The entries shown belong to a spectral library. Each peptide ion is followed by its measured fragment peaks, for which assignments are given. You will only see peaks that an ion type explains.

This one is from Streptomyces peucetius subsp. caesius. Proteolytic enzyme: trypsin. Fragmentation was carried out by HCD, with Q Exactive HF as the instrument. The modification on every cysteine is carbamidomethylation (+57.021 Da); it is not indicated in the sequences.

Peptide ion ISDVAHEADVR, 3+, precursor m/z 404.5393
84.045 = 4 <imm. E-H2O>
86.097 = 82 <imm. L/I>
110.072 = 24 <imm. H>
158.092 = 7 <y1-NH3>
173.129 = 10 <a2>
175.071 = 4 <internal SD-CO>
175.119 = 22 <y1>
181.108 = 3 <internal AH-CO>
201.124 = 4 <b2>
203.067 = 6 <internal SD>
209.104 = 11 <internal AH>
267.109 = 4 <internal HE>
274.188 = 100 <y2>
302.135 = 9 <internal SDV>
338.146 = 4 <internal AHE>
363.681 = 12 <y6++>
399.199 = 9 <y7++>
453.174 = 11 <internal HEAD>
460.252 = 6 <y4>
549.761 = 6 <y10++>
589.297 = 16 <y5>
726.358 = 17 <y6>
797.389 = 14 <y7>
Posterior probability: 99%

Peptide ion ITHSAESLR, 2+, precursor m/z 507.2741
86.097 = 49 <imm. L/I>
110.072 = 100 <imm. H>
112.087 = 8 <imm. R-NH3>
175.119 = 43 <y1>
187.144 = 16 <a2>
221.105 = 8 <internal TH-H2O>
239.115 = 23 <internal TH>
334.185 = 9 <b3-H2O>
375.233 = 12 <y3>
391.201 = 35 <y7-H2O++>
400.206 = 74 <y7++>
441.723 = 20 <y8-H2O++>
450.730 = 31 <y8++>
504.275 = 10 <y4>
575.318 = 26 <y5>
662.346 = 78 <y6>
799.401 = 17 <y7>
Posterior probability: 99%

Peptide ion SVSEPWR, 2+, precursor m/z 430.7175
60.045 = 4 <a1>
70.066 = 10 <imm. P>
72.081 = 19 <imm. V>
84.045 = 2 <imm. E-H2O>
112.087 = 3 <imm. R-NH3>
158.092 = 2 <y1-NH3>
159.113 = 100 <a2>
175.119 = 19 <y1>
187.108 = 16 <b2>
189.087 = 6 <internal SE-CO>
217.082 = 3 <internal SE>
284.139 = 2 <internal PW>
441.225 = 6 <y3-NH3>
458.251 = 21 <y3>
587.297 = 2 <y4>
674.326 = 22 <y5>
Posterior probability: 99%

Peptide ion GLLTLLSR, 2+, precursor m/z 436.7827
86.097 = 100 <imm. L/I>
143.118 = 65 <a2>
158.093 = 3 <y1-NH3>
171.113 = 25 <b2>
175.119 = 12 <y1>
187.144 = 11 <internal LT-CO>
197.129 = 4 <internal LT-H2O>
201.124 = 2 <internal LS>
215.139 = 10 <internal LT>
245.125 = 5 <y2-NH3>
262.151 = 9 <y2>
284.197 = 5 <b3>
310.213 = 4 <internal LLT-H2O>
328.223 = 2 <internal LLT>
342.724 = 4 <y6-H2O++>
358.211 = 3 <y3-NH3>
367.234 = 4 <b4-H2O>
375.235 = 19 <y3>
385.246 = 3 <b4>
427.778 = 3 <p-H2O++>
488.320 = 29 <y4>
571.358 = 2 <y5-H2O>
589.367 = 46 <y5>
684.437 = 4 <y6-H2O>
702.452 = 14 <y6>
Posterior probability: 99%

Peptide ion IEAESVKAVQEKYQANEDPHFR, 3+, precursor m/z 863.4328
201.087 = 4 <internal EA>
215.139 = 18 <a2>
235.119 = 3 <internal PH>
243.134 = 21 <b2>
270.109 = 3 <internal AES-H2O>
288.119 = 3 <internal AES>
314.171 = 9 <b3>
322.188 = 3 <y2>
539.272 = 6 <y4-NH3>
556.300 = 100 <y4>
671.325 = 6 <y5>
800.370 = 3 <y6>
828.444 = 5 <b8>
914.411 = 8 <y7>
916.434 = 5 <y15++>
927.521 = 5 <b9>
980.495 = 5 <y16++>
985.449 = 15 <y8>
1113.506 = 9 <y9>
1173.574 = 3 <y20++>
1276.576 = 13 <y10>
1404.673 = 4 <y11>
Posterior probability: 99%